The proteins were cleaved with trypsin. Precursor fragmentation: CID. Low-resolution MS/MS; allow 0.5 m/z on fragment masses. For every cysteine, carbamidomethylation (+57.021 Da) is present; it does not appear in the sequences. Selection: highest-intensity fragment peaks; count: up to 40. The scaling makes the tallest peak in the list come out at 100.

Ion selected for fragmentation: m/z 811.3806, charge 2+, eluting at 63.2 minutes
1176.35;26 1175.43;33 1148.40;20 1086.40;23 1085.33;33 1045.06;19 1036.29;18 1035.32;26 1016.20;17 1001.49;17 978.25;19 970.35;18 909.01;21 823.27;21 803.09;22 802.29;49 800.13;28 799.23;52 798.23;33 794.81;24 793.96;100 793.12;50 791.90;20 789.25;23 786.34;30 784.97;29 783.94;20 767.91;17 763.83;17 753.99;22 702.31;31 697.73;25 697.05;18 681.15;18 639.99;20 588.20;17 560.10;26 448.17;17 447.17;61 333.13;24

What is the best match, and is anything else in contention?
NETELDSCLLNWK (near certain, 99%)

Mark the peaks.
447.17 is y3; 802.29 is p-H2O 2+; 1175.43 is b10; 702.31 is b6; 560.10 is y4; 1176.35 is b10 13C; 1035.32 is y8; 333.13 is y2; 789.25 is b7; 1148.40 is y9; 1036.29 is y8 13C; 448.17 is y3 13C

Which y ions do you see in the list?
y2, y3, y4, y8 and y9.

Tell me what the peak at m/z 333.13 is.
Identity of m/z 333.13: y2 - the last 2 residues (WK), charge 1+.

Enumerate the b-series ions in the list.
b6, b7 and b10.